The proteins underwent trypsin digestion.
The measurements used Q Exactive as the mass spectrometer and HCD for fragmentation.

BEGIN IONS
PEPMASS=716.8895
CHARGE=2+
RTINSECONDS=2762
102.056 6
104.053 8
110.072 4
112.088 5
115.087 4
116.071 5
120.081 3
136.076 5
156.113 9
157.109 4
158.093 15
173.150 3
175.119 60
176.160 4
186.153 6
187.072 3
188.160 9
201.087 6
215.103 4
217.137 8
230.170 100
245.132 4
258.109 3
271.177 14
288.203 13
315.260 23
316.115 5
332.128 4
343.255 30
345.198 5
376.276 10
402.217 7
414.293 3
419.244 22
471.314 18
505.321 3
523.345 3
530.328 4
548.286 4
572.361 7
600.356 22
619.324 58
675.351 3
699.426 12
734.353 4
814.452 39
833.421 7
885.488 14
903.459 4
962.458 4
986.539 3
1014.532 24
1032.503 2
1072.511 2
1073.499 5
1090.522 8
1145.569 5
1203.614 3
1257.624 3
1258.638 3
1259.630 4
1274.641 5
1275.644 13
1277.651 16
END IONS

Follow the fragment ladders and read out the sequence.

The precursor sits at m/z 716.8895 with charge 2+, so the neutral mass is 1431.764 Da.

y series, reading in from the C-terminus, initial value water plus a proton (19.018):
y1 175.119: +156.101 = R
y2 288.203: +113.084 = L/I
y3 419.244: +131.041 = M
y4 548.286: +129.042 = a gap consistent with E
y5 619.324: +71.038 = A
y6 734.353: +115.029 = D
y7 833.421: +99.068 = V
y8 962.458: +129.037 = E
y9 1090.522: +128.064 = Q
From the last y ion up to MH+: 342.25 = L/I with the terminal +229.16

b series, read from the N-terminus, beginning at a proton (1.007):
b1 343.255: +342.248 = L/I with the terminal +229.16
b2 471.314: +128.059 = Q
b3 600.356: +129.042 = E
b4 699.426: +99.070 = V
b5 814.452: +115.026 = D
b6 885.488: +71.036 = A
b7 1014.532: +129.044 = a gap consistent with E
b8 1145.569: +131.037 = M
The last b ion falls 269.19 short of MH+ minus water, which corresponds to possibly L/I + R

What the steps support is (+229.16)-LQEVDA(129.044 Da)MLR; they leave the rest open. Any L could be I.

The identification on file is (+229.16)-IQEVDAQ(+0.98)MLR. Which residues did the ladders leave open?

Q(+0.98) accounts for the 129.044 gap (calc. 129.043).
The whole peptide comes to 1431.759 Da, against 1431.764 measured.

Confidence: very strong
Fragment matches: 175.12 = y1; 288.20 = y2; 419.24 = y3; 548.29 = y4; 619.32 = y5; 734.35 = y6; 833.42 = y7; 962.46 = y8; 1090.52 = y9; 343.26 = b1; 471.31 = b2; 600.36 = b3; 699.43 = b4; 814.45 = b5; 885.49 = b6; 1014.53 = b7; 1145.57 = b8; 157.11 = y1-H2O; 158.09 = y1-NH3; 271.18 = y2-NH3; 402.22 = y3-NH3; 1072.51 = y9-H2O; 1073.50 = y9-NH3; 315.26 = a1; 572.36 = a3; 986.54 = a7; 187.07 = internal DA; 201.09 = internal AQ(+0.98); 215.10 = internal VD; 217.14 = internal ML-CO; 245.13 = internal ML; 258.11 = internal QE; 316.12 = internal DAQ(+0.98); 332.13 = internal AQ(+0.98)M; 102.06 = immonium E; 104.05 = immonium M; 112.09 = immonium R-NH3; 230.17 = intact tag